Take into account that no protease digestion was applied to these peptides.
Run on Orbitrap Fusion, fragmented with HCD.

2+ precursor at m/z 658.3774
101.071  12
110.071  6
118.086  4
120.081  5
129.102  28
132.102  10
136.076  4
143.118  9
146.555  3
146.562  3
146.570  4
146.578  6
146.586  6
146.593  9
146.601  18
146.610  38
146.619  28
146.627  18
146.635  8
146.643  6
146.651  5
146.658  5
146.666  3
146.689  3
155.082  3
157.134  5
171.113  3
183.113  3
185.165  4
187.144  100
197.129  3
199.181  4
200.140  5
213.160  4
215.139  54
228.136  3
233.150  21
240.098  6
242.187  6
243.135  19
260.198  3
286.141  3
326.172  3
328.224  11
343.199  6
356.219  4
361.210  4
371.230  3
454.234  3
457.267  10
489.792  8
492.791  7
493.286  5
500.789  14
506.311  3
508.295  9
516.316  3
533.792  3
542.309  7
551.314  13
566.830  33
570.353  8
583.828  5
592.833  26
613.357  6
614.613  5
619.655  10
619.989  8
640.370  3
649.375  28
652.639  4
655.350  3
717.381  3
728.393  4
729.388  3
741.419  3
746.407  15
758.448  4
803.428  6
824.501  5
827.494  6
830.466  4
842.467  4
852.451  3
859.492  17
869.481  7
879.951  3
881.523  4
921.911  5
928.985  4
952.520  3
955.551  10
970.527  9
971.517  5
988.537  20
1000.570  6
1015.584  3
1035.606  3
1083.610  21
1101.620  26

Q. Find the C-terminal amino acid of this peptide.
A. Leucine or isoleucine, i.e. L/I.

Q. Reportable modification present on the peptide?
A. No, nothing to report.

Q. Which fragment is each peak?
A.
- 132.102: y1
- 233.150: y2
- 361.210: y3
- 746.407: y6
- 859.492: y7
- 988.537: y8
- 1101.620: y9
- 551.314: y9²⁺
- 215.139: b2
- 328.224: b3
- 457.267: b4
- 570.353: b5
- 827.494: b7
- 955.551: b8
- 1083.610: b9
- 542.309: b9²⁺
- 592.833: b10²⁺
- 343.199: y3-H2O
- 728.393: y6-H2O
- 729.388: y6-NH3
- 842.467: y7-NH3
- 970.527: y8-H2O
- 971.517: y8-NH3
- 197.129: b2-H2O
- 533.792: b9-NH3²⁺
- 583.828: b10-H2O²⁺
- 187.144: a2
- 649.375: precursor-H2O²⁺
- 242.187: int. LK
- 243.135: int. LE
- 356.219: int. LLE
- 371.230: int. ELK
- 101.071: Imm-Q

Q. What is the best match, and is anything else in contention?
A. TLLELKEQQTL - 0.99

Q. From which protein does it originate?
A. THAP domain-containing protein 5 (THAP5, Q7Z6K1), residues 346 to 356.

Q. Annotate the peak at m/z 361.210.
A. m/z 361.210 is identified as y3, representing the last 3 residues (QTL), charge 1+.